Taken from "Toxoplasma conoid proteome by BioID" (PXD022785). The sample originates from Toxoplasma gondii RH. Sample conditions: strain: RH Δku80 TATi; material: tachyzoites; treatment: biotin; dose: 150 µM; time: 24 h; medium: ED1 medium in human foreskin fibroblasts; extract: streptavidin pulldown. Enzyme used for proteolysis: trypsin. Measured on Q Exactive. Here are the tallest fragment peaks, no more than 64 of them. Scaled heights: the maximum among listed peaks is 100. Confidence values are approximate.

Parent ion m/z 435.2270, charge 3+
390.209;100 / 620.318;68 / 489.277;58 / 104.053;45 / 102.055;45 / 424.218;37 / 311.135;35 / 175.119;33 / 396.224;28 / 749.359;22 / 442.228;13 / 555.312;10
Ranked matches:
1. EAAGLLEMVSQR: secure
Modifications: none; Elemental formula: C54H94N16O19S; Mass error: -0.8 ppm; Intensity explained: 94%; Bond coverage: 6 of 11; Organism: Toxoplasma gondii; Observed mass: 1302.659 Da
Identified fragments:
390.209;100 = y3 / 620.318;68 = y5 / 489.277;58 = y4 / 104.053;45 = M immonium / 102.055;45 = a1 / 424.218;37 = b5-H2O / 311.135;35 = b4-H2O / 175.119;33 = y1 / 396.224;28 = ? / 749.359;22 = y6 / 442.228;13 = b5 / 555.312;10 = b6